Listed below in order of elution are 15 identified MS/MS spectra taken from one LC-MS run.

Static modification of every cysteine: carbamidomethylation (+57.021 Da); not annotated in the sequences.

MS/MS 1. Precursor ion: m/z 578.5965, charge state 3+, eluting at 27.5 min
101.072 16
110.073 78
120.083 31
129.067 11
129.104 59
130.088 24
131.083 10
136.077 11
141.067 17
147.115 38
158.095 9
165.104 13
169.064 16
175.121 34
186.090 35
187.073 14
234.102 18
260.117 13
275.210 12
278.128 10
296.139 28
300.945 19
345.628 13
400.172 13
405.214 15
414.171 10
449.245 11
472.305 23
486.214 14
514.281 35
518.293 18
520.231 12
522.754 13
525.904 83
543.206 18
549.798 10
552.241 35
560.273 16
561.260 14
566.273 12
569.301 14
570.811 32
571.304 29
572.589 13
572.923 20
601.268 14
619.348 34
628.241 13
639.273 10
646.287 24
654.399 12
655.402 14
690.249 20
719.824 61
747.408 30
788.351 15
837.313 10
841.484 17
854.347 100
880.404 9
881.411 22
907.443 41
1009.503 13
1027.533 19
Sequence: GTHFCSHCQTLTER (0.99)
Matched intensity: 41% | Taxon: Carnobacterium maltaromaticum | Order not fixed by the main ion series: G1-T2, T10-L11, T12-E13
Marked peaks: 101.072 [Q immonium]; 110.073 [H immonium]; 120.083 [F immonium]; 131.083 [a(2)+]; 141.067 [b(2)-H2O+]; 158.095 [y(1)-NH3+]; 175.121 [y(1)+]; 278.128 [b(3)-H2O+]; 296.139 [b(3)+]; 405.214 [y(3)+]; 414.171 [b(7)++]; 522.754 [y(8)++]; 525.904 [y(12)+++]; 566.273 [y(9)++]; 572.589 [precursor-H2O+++]; 572.923 [precursor-NH3+++]; 619.348 [y(5)+]; 646.287 [y(10)++]; 719.824 [y(11)++]; 747.408 [y(6)+]; 788.351 [y(12)++]; 907.443 [y(7)+]

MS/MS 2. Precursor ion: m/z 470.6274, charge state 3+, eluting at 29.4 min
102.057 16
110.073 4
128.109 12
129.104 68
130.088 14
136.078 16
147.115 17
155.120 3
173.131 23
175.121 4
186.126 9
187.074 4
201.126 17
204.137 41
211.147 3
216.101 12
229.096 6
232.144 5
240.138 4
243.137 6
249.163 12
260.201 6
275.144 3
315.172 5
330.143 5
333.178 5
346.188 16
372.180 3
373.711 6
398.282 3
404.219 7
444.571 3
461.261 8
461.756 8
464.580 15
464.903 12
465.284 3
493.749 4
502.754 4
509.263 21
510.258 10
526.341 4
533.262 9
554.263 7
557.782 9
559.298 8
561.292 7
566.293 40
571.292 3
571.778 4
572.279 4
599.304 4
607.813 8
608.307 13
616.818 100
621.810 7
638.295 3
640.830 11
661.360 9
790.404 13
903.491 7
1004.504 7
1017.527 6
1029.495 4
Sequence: KEQANIQKPLLK (0.90)
Matched intensity: 8% | Taxon: Carnobacterium maltaromaticum | Order not fixed by the main ion series: K1-N5, I6-L10
Marked peaks: 130.088 [y(1)-NH3+]; 147.115 [y(1)+]; 240.138 [b(2)-H2O+]; 260.201 [y(2)+]; 461.756 [b(8)-H2O++]; 554.263 [b(5)-NH3+]; 571.292 [b(5)+]

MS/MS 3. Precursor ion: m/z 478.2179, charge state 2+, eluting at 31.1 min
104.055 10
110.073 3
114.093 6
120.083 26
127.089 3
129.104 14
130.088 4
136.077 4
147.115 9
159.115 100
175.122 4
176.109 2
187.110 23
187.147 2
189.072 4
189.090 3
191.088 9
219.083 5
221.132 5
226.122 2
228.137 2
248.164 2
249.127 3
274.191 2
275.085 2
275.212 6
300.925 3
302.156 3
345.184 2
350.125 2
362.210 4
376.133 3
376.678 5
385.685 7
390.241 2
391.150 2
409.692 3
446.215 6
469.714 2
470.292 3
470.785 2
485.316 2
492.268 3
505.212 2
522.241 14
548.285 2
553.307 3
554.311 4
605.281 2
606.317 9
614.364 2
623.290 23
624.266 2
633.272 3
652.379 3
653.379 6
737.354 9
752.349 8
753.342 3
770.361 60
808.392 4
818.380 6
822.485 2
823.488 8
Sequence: M[+15.9949]AMNSMVR (0.90)
Matched intensity: 12% | Taxon: Carnobacterium maltaromaticum | Order not fixed by the main ion series: S5-M6
Marked peaks: 104.055 [M immonium]; 175.122 [y(1)+]; 191.088 [a(2)+]; 219.083 [b(2)+]; 274.191 [y(2)+]; 350.125 [b(3)+]; 492.268 [y(4)+]; 606.317 [y(5)+]; 737.354 [y(6)+]; 808.392 [y(7)+]
Another precursor seems to contribute: MGIVYDKK [z=2] - 147.115 [y(1)+]; 189.072 [b(2)+]; 275.212 [y(2)+]; 302.156 [b(3)+]; 390.241 [y(3)+]; 553.307 [y(4)+]; 652.379 [y(5)+]; 822.485 [y(7)+]

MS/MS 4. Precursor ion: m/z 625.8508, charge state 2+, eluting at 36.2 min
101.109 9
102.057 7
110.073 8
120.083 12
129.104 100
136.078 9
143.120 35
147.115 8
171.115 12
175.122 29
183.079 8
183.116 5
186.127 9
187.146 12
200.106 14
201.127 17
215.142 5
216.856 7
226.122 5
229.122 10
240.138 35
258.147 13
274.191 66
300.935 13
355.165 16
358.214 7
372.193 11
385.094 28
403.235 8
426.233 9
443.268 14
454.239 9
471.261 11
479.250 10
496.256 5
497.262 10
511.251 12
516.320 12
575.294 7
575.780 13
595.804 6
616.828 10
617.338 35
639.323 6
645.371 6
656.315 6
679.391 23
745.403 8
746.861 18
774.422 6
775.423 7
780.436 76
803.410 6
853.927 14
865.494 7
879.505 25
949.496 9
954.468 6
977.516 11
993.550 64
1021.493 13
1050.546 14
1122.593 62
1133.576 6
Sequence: KENVTYIEVR (0.99)
Matched intensity: 53% | Order not fixed by the main ion series: none
Marked peaks: 101.109 [a(1)+]; 102.057 [E immonium]; 136.078 [Y immonium]; 175.122 [y(1)+]; 183.116 [VT-H2O internal]; 201.127 [VT internal]; 229.122 [EV internal]; 240.138 [b(2)-H2O+]; 258.147 [b(2)+]; 274.191 [y(2)+]; 355.165 [b(3)-NH3+]; 372.193 [b(3)+]; 403.235 [y(3)+]; 443.268 [a(4)+]; 454.239 [b(4)-NH3+]; 471.261 [b(4)+]; 516.320 [y(4)+]; 617.338 [precursor-NH3++]; 679.391 [y(5)+]; 780.436 [y(6)+]; 879.505 [y(7)+]; 993.550 [y(8)+]; 1122.593 [y(9)+]

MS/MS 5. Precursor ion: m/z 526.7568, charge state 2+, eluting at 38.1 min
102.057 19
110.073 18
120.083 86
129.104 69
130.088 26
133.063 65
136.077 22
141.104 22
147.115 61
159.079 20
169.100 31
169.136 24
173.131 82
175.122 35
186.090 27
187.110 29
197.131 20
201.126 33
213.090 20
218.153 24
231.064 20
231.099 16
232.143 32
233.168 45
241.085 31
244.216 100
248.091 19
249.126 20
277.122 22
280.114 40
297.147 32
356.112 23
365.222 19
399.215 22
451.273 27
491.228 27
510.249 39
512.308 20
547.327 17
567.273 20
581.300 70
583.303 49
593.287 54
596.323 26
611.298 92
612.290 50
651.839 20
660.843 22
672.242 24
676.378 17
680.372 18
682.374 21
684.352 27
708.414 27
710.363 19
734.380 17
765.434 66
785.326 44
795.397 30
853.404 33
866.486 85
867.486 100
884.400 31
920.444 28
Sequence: KGTLFEEDN (0.90)
Matched intensity: 13% | Taxon: Carnobacterium maltaromaticum | Order not fixed by the main ion series: K1-F5
Marked peaks: 102.057 [E immonium]; 120.083 [F immonium]; 133.063 [y(1)+]; 169.100 [b(2)-NH3+]; 231.064 [y(2)-NH3+]; 248.091 [y(2)+]; 547.327 [b(5)+]; 676.378 [b(6)+]; 920.444 [b(8)+]

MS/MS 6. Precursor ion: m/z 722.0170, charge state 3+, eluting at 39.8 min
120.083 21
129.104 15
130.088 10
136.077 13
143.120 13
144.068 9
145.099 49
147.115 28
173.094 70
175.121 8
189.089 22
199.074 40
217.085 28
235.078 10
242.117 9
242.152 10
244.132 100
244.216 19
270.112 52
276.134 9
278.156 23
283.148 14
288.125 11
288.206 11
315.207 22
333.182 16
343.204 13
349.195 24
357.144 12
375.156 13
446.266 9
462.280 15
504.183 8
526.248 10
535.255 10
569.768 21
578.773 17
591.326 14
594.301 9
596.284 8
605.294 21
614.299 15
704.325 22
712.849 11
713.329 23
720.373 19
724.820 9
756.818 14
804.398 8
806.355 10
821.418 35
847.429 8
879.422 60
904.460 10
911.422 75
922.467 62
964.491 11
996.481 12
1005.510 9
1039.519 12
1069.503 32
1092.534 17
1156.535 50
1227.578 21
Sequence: TAAVPIVHM[+15.9949]M[+15.9949]DTAAEEGNFK (0.90)
Matched intensity: 38% | Taxon: Carnobacterium maltaromaticum | Order not fixed by the main ion series: T1-A2, P5-I6, H8-E15, E16-F19
Marked peaks: 120.083 [F immonium]; 129.104 [y(1)-H2O+]; 130.088 [y(1)-NH3+]; 145.099 [a(2)+]; 147.115 [y(1)+]; 173.094 [b(2)+]; 242.152 [AAV internal]; 244.132 [b(3)+]; 315.207 [a(4)+]; 343.204 [b(4)+]; 594.301 [y(5)+]; 724.820 [y(13)-CH4SO++]; 756.818 [y(13)++]; 806.355 [y(14)++]; 879.422 [y(16)-CH4SO++]; 911.422 [y(16)++]; 996.481 [y(18)++]
Another precursor seems to contribute: DTASM[+15.9949]TTEELAMK [z=2] - 217.085 [b(2)+]; 278.156 [y(2)+]; 288.125 [b(3)+]; 349.195 [y(3)+]; 375.156 [b(4)+]; 462.280 [y(4)+]; 591.326 [y(5)+]; 720.373 [y(6)+]; 821.418 [y(7)+]; 922.467 [y(8)+]; 1069.503 [y(9)+]; 1156.535 [y(10)+]; 1227.578 [y(11)+]

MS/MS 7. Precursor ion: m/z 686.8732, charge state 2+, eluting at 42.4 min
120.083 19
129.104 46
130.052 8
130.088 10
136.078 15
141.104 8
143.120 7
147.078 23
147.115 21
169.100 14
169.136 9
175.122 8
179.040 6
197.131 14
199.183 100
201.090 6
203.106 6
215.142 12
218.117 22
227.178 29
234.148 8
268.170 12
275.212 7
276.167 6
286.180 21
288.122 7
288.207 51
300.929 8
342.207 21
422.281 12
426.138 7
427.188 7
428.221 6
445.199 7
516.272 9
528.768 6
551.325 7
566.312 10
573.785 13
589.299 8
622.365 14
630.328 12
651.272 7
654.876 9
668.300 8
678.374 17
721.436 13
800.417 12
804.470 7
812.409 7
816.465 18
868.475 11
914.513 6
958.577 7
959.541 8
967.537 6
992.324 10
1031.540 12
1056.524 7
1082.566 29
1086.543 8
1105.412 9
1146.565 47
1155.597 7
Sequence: IIDYM[+15.9949]VAEFKK (0.99)
Matched intensity: 53% | Order not fixed by the main ion series: none
Marked peaks: 120.083 [F immonium]; 129.104 [y(1)-H2O+]; 130.088 [y(1)-NH3+]; 136.078 [Y immonium]; 147.115 [y(1)+]; 199.183 [a(2)+]; 201.090 [AE internal]; 227.178 [b(2)+]; 275.212 [y(2)+]; 342.207 [b(3)+]; 422.281 [y(3)+]; 426.138 [DYM[+15.9949] internal]; 516.272 [y(8)++]; 551.325 [y(4)+]; 573.785 [y(9)++]; 622.365 [y(5)+]; 630.328 [y(10)++]; 654.876 [precursor-CH4SO++]; 721.436 [y(6)+]; 804.470 [y(7)-CH4SO+]; 868.475 [y(7)+]; 967.537 [y(8)-CH4SO+]; 1031.540 [y(8)+]; 1082.566 [y(9)-CH4SO+]; 1146.565 [y(9)+]

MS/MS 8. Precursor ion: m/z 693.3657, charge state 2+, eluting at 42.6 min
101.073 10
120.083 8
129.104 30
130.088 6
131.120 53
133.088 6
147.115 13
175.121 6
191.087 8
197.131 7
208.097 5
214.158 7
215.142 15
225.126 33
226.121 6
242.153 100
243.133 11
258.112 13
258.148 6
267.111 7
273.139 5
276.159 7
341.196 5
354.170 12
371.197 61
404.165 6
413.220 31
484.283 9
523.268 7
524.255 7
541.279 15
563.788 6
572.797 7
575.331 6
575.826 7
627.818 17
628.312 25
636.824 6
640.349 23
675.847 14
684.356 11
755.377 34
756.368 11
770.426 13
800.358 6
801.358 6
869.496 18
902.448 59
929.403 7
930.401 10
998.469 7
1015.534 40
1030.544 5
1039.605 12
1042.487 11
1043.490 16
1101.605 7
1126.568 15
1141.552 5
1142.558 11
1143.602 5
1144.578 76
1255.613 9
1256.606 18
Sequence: LQELFDVQHEK (0.99)
Matched intensity: 68% | Order not fixed by the main ion series: none
Marked peaks: 101.073 [Q immonium]; 120.083 [F immonium]; 129.104 [y(1)-H2O+]; 130.088 [y(1)-NH3+]; 147.115 [y(1)+]; 214.158 [a(2)+]; 225.126 [b(2)-NH3+]; 242.153 [b(2)+]; 258.112 [QE internal]; 258.148 [y(2)-H2O+]; 267.111 [HE internal]; 276.159 [y(2)+]; 354.170 [b(3)-NH3+]; 371.197 [b(3)+]; 413.220 [y(3)+]; 484.283 [b(4)+]; 523.268 [y(4)-H2O+]; 524.255 [y(4)-NH3+]; 541.279 [y(4)+]; 563.788 [y(9)-H2O++]; 572.797 [y(9)++]; 627.818 [y(10)-H2O++]; 628.312 [y(10)-NH3++]; 636.824 [y(10)++]; 640.349 [y(5)+]; 684.356 [precursor-H2O++]; 755.377 [y(6)+]; 902.448 [y(7)+]; 1015.534 [y(8)+]; 1126.568 [y(9)-H2O+]; 1144.578 [y(9)+]; 1255.613 [y(10)-NH3+]
Another precursor seems to contribute: SMQGIVSQTIGHK [z=2] - 341.196 [y(3)+]; 404.165 [b(4)+]; 770.426 [y(7)+]; 869.496 [y(8)+]; 1039.605 [y(10)+]

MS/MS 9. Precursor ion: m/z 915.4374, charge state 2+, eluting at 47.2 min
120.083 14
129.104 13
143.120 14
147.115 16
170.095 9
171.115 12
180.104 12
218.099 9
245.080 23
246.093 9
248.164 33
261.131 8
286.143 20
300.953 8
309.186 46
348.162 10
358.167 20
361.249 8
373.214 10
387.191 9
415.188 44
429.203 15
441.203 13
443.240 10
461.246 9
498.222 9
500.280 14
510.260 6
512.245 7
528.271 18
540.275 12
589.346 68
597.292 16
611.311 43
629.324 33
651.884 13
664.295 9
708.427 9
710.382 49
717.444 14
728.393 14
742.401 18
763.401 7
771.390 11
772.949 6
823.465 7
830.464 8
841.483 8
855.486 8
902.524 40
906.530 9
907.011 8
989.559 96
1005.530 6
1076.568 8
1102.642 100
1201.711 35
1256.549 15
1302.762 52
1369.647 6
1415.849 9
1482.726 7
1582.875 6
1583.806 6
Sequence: LM[+15.9949]SLISDNYIGCYHK (0.90)
Matched intensity: 9% | Taxon: Carnobacterium maltaromaticum | Order not fixed by the main ion series: L1-M2, S6-I10, G11-H14
Marked peaks: 129.104 [y(1)-H2O+]; 147.115 [y(1)+]; 261.131 [b(2)+]; 348.162 [b(3)+]; 443.240 [b(4)-H2O+]; 461.246 [b(4)+]; 664.295 [y(5)+]; 1256.549 [y(10)+]; 1369.647 [y(11)+]; 1482.726 [y(12)+]
Another precursor seems to contribute: AVDELTVISGQKPMITK [z=2] - 171.115 [b(2)+]; 248.164 [y(2)+]; 286.143 [b(3)+]; 361.249 [y(3)+]; 415.188 [b(4)+]; 528.271 [b(5)+]; 589.346 [y(5)+]; 629.324 [b(6)+]; 717.444 [y(6)+]; 728.393 [b(7)+]; 841.483 [b(8)+]; 902.524 [y(8)+]; 989.559 [y(9)+]; 1102.642 [y(10)+]; 1201.711 [y(11)+]; 1302.762 [y(12)+]; 1415.849 [y(13)+]; 1582.875 [b(15)+]

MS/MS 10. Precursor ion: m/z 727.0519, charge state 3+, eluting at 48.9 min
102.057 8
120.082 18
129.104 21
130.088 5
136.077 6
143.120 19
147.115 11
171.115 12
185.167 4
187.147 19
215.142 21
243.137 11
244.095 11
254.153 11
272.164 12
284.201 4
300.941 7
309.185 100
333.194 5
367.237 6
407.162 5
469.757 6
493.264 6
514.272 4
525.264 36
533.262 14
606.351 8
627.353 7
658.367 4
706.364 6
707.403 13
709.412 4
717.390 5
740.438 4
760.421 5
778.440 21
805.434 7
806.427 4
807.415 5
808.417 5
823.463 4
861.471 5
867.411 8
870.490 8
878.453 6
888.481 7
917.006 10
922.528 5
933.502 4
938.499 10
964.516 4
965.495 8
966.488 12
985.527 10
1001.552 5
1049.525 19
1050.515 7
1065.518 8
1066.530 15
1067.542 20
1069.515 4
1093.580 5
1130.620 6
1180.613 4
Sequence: LKEGM[+15.9949]VITIEPM[+15.9949]VNTGTWK (0.90)
Matched intensity: 24% | Order not fixed by the main ion series: L1-T8, P11-M12, N14-T17
Marked peaks: 102.057 [E immonium]; 129.104 [y(1)-H2O+]; 130.088 [y(1)-NH3+]; 147.115 [y(1)+]; 333.194 [y(2)+]; 493.264 [y(9)-CH4SO++]; 525.264 [y(9)++]; 706.364 [y(6)+]; 805.434 [y(7)+]; 870.490 [b(8)-H2O+]; 888.481 [b(8)+]; 985.527 [y(9)-CH4SO+]; 1001.552 [b(9)+]; 1049.525 [y(9)+]; 1130.620 [b(10)+]

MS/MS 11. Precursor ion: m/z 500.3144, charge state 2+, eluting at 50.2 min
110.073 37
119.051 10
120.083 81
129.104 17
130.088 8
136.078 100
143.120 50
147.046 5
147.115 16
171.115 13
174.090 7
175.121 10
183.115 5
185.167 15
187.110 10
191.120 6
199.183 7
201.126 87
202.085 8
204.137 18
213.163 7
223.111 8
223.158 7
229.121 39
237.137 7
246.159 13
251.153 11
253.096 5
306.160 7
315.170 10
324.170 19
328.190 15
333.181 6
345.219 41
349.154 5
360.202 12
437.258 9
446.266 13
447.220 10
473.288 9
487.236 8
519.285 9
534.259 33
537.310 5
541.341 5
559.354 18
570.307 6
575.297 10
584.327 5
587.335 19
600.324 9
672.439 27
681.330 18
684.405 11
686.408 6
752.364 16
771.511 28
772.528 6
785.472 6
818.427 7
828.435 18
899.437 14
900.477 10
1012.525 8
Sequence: DIVLLTPTK (0.99)
Matched intensity: 30% | Order not fixed by the main ion series: D1-I2, P7-T8
Marked peaks: 129.104 [y(1)-H2O+]; 130.088 [y(1)-NH3+]; 147.115 [y(1)+]; 201.126 [a(2)+]; 229.121 [b(2)+]; 328.190 [b(3)+]; 345.219 [y(3)+]; 446.266 [y(4)+]; 541.341 [y(5)-H2O+]; 559.354 [y(5)+]; 672.439 [y(6)+]; 771.511 [y(7)+]
Another precursor seems to contribute: YSVHLFAFSNEGK [z=3] - 204.137 [y(2)+]; 333.181 [y(3)+]; 487.236 [b(4)+]; 534.259 [y(5)+]; 600.324 [b(5)+]; 681.330 [y(6)+]; 752.364 [y(7)+]; 818.427 [b(7)+]; 899.437 [y(8)+]; 1012.525 [y(9)+]

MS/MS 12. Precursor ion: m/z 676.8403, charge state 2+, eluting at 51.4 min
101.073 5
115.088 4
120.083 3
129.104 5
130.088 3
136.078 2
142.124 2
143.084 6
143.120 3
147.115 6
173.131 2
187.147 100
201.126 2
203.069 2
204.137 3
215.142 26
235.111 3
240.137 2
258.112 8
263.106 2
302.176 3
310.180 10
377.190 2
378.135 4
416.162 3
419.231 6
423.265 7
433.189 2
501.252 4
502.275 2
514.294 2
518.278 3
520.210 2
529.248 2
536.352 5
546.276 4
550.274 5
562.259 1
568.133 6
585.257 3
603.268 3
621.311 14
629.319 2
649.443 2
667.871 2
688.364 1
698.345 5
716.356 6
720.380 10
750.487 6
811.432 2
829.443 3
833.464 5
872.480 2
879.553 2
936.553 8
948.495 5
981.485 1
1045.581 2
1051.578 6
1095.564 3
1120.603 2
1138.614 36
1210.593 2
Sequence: AADFDLVAMSQGK (0.99)
Matched intensity: 25% | Taxon: Carnobacterium maltaromaticum | Order not fixed by the main ion series: S10-Q11
Marked peaks: 101.073 [Q immonium]; 115.088 [a(2)+]; 120.083 [F immonium]; 129.104 [y(1)-H2O+]; 130.088 [y(1)-NH3+]; 143.084 [b(2)+]; 147.115 [y(1)+]; 204.137 [y(2)+]; 258.112 [b(3)+]; 378.135 [DFD internal]; 419.231 [y(4)+]; 520.210 [b(5)+]; 550.274 [y(5)+]; 621.311 [y(6)+]; 720.380 [y(7)+]; 833.464 [y(8)+]; 948.495 [y(9)+]; 1095.564 [y(10)+]; 1210.593 [y(11)+]
Another precursor seems to contribute: TLSDGETLLIYK [z=2] - 215.142 [b(2)+]; 302.176 [b(3)+]; 310.180 [y(2)+]; 423.265 [y(3)+]; 536.352 [y(4)+]; 603.268 [b(6)+]; 750.487 [y(6)+]; 936.553 [y(8)+]; 1051.578 [y(9)+]; 1138.614 [y(10)+]

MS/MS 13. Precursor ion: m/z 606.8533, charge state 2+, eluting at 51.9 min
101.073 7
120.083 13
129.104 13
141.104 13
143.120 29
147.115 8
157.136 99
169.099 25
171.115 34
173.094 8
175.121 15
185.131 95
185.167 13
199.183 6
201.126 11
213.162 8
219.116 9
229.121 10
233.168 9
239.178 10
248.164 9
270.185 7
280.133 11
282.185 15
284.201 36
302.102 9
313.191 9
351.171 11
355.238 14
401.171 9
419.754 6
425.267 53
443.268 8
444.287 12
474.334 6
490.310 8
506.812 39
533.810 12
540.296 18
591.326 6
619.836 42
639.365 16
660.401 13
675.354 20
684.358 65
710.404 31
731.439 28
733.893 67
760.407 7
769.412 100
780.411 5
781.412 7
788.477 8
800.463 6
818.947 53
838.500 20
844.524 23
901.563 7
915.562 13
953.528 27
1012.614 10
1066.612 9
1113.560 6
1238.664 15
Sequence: EAPALAADILTK (0.90)
Matched intensity: 14% | Taxon: Carnobacterium maltaromaticum | Order not fixed by the main ion series: E1-A2, A7-D8
Marked peaks: 129.104 [y(1)-H2O+]; 147.115 [y(1)+]; 173.094 [a(2)+]; 248.164 [y(2)+]; 280.133 [b(3)-H2O+]; 351.171 [b(4)-H2O+]; 474.334 [y(4)+]; 506.812 [y(10)++]; 660.401 [y(6)+]; 731.439 [y(7)+]; 844.524 [y(8)+]; 915.562 [y(9)+]; 1012.614 [y(10)+]
Another precursor seems to contribute: ALVAVEGDIDKAVDHLR [z=3] - 175.121 [y(1)+]; 185.131 [b(2)+]; 284.201 [b(3)+]; 355.238 [b(4)+]; 425.267 [y(3)+]; 540.296 [y(4)+]; 639.365 [y(5)+]; 710.404 [y(6)+]; 838.500 [y(7)+]; 953.528 [y(8)+]; 1066.612 [y(9)+]; 1238.664 [y(11)+]

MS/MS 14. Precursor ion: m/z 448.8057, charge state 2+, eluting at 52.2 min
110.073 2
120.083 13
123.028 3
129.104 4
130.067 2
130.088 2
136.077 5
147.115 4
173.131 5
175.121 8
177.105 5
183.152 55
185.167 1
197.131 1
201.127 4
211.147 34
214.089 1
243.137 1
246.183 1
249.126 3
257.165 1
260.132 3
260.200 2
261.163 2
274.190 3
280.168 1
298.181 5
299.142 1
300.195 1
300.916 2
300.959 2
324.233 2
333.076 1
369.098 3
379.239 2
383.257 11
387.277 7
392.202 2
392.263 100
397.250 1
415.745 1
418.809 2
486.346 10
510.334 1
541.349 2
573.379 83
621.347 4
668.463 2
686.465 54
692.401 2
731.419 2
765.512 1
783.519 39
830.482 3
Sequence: IPLSVLVR (0.99)
Matched intensity: 84% | Order not fixed by the main ion series: none
Marked peaks: 173.131 [LS-CO internal]; 175.121 [y(1)+]; 183.152 [a(2)+]; 201.127 [LS internal]; 211.147 [b(2)+]; 257.165 [y(2)-NH3+]; 274.190 [y(2)+]; 280.168 [PLS-H2O internal]; 298.181 [PLS internal]; 300.195 [LSV internal]; 324.233 [b(3)+]; 383.257 [y(7)-H2O++]; 387.277 [y(3)+]; 392.263 [y(7)++]; 397.250 [PLSV internal]; 486.346 [y(4)+]; 510.334 [b(5)+]; 573.379 [y(5)+]; 686.465 [y(6)+]; 765.512 [y(7)-H2O+]; 783.519 [y(7)+]

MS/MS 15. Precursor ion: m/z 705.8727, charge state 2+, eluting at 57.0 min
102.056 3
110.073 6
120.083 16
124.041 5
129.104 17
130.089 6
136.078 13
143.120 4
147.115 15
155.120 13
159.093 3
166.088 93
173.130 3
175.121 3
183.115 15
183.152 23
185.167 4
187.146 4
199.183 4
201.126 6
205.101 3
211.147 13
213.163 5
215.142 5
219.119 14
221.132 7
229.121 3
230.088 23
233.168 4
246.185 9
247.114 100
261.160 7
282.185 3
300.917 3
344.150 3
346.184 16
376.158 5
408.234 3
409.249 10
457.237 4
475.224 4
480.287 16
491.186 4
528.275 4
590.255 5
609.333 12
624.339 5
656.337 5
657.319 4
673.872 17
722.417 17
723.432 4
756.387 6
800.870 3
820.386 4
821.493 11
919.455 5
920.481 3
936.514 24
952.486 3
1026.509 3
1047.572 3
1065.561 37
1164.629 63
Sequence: VM[+15.9949]VEDVLEAYVK (0.99)
Matched intensity: 62% | Taxon: Carnobacterium maltaromaticum | Order not fixed by the main ion series: none
Marked peaks: 102.056 [E immonium]; 129.104 [y(1)-H2O+]; 130.089 [y(1)-NH3+]; 136.078 [Y immonium]; 147.115 [y(1)+]; 183.115 [b(2)-CH4SO+]; 185.167 [VL-CO internal]; 201.126 [VE-CO internal]; 213.163 [VL internal]; 219.119 [a(2)+]; 229.121 [VE internal]; 246.185 [y(2)+]; 247.114 [b(2)+]; 282.185 [b(3)-CH4SO+]; 344.150 [VED internal]; 346.184 [b(3)+]; 376.158 [M[+15.9949]VE internal]; 409.249 [y(3)+]; 457.237 [EDVL internal]; 475.224 [b(4)+]; 480.287 [y(4)+]; 491.186 [M[+15.9949]VED internal]; 590.255 [b(5)+]; 609.333 [y(5)+]; 624.339 [y(11)-CH4SO++]; 656.337 [y(11)++]; 673.872 [precursor-CH4SO++]; 722.417 [y(6)+]; 821.493 [y(7)+]; 936.514 [y(8)+]; 1065.561 [y(9)+]; 1164.629 [y(10)+]

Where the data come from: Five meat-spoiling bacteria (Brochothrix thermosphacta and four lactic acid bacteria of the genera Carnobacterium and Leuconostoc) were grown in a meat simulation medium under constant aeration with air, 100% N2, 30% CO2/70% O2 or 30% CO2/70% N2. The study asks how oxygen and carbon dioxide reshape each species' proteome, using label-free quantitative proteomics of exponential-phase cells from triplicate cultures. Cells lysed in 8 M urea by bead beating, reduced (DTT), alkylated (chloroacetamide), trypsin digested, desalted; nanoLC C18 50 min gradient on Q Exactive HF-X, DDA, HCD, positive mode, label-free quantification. Recorded for this sample: material: bacterial cells; medium: meat simulation medium; time: exponential growth phase. Digested with trypsin. MS/MS on Q Exactive HF-X, fragmentation by HCD.